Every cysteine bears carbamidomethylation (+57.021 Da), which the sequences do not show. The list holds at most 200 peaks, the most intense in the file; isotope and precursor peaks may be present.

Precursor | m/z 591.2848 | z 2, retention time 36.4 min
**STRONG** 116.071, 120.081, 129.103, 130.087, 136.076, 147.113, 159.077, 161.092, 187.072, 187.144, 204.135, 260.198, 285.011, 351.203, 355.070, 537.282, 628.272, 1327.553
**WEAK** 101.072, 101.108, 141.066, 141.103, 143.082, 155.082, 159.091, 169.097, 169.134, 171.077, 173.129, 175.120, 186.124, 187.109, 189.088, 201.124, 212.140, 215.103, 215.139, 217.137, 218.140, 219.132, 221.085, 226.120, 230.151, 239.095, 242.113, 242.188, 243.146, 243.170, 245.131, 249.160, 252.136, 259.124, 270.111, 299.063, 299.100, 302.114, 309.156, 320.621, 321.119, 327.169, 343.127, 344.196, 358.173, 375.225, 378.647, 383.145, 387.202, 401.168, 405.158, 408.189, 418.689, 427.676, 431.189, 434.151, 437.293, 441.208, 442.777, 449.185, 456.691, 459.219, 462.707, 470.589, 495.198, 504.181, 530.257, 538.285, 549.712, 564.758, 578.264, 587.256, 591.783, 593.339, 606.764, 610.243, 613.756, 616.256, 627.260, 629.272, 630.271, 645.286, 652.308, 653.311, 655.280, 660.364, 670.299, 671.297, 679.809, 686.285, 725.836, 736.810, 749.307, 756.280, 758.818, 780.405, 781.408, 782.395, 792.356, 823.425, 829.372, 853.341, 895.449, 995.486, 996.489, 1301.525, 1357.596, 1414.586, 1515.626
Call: DATNKDWFGK 99%
Intensity explained: 48%; Backbone bonds with an ion: 7 of 9; Source protein: Uncharacterized protein (HMPREF9195_00544, A0AA87NTT5); Location: 492-501; Precursor neutral mass: 1180.555 Da; Order not fixed by the main ion series: D1-A2, T3-N4
Fragment annotation: y1-H2O 129.103; y1 147.113; y1-NH3 130.087; a2 159.077; y2 204.135; imm(F) 120.081; b2 187.072; y3 351.203; y4 537.282; y5 652.308; y2-H2O 186.124; b6 645.286; imm(K) 101.108; imm(W) 159.091; y2-NH3 187.109; y6 780.405; y8 995.486; b3-H2O 270.111; internal TNKD 459.219; internal NKD 358.173; y6 isotope 781.408; y5 isotope 653.311; b5 530.257; internal TNK 344.196; internal DWF 449.185; y8 isotope 996.489; y4 isotope 538.285

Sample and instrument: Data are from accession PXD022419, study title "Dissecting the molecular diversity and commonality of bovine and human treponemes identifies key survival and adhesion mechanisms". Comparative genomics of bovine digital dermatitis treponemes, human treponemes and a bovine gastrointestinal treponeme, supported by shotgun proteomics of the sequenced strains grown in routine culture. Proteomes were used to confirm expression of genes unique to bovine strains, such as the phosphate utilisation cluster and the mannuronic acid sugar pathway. Digestion enzyme: trypsin. The instrument used was Q Exactive.